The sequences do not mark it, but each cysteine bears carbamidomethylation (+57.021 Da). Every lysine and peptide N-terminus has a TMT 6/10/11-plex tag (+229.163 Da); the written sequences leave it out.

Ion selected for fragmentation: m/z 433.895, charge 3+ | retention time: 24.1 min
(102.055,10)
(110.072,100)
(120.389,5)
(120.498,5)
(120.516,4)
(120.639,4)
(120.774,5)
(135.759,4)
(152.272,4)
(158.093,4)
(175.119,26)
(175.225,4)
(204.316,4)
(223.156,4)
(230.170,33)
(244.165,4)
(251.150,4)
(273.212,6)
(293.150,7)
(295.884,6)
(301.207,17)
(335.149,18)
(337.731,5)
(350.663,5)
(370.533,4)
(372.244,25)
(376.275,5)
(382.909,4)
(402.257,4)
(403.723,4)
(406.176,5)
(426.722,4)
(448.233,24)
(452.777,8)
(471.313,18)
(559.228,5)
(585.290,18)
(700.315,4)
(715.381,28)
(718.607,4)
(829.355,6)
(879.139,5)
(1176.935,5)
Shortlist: {"AAVEDHLCR": "near certain, 99%"}
Modified residues: only the fixed ones
Elemental formula: C51[13C]4H91N16[15N]O17S
Monoisotopic mass: 1298.6604 Da
Explained intensity: 78%
Bond coverage: 8 of 8
Precursor neutral mass: 1298.663 Da
Ions assigned:
(102.055,10) (imm E)
(110.072,100) (imm H)
(120.389,5) (none)
(120.498,5) (none)
(120.516,4) (none)
(120.639,4) (none)
(120.774,5) (none)
(135.759,4) (none)
(152.272,4) (none)
(158.093,4) (y1-NH3)
(175.119,26) (y1)
(175.225,4) (none)
(204.316,4) (none)
(223.156,4) (int. HL-CO)
(230.170,33) (whole tag)
(244.165,4) (none)
(251.150,4) (int. HL)
(273.212,6) (a1)
(293.150,7) (y4²⁺)
(295.884,6) (none)
(301.207,17) (b1)
(335.149,18) (y2)
(337.731,5) (none)
(350.663,5) (y5²⁺)
(370.533,4) (none)
(372.244,25) (b2)
(376.275,5) (none)
(382.909,4) (none)
(402.257,4) (none)
(403.723,4) (none)
(406.176,5) (y6-H2O²⁺)
(426.722,4) (b6²⁺)
(448.233,24) (y3)
(452.777,8) (none)
(471.313,18) (b3)
(559.228,5) (none)
(585.290,18) (y4)
(700.315,4) (y5)
(715.381,28) (b5)
(718.607,4) (none)
(829.355,6) (y6)
(879.139,5) (none)
(1176.935,5) (none)

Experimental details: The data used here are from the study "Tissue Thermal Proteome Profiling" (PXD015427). Sample from Rattus norvegicus. Protease for the digest: trypsin. Run on Q Exactive, fragmented with HCD.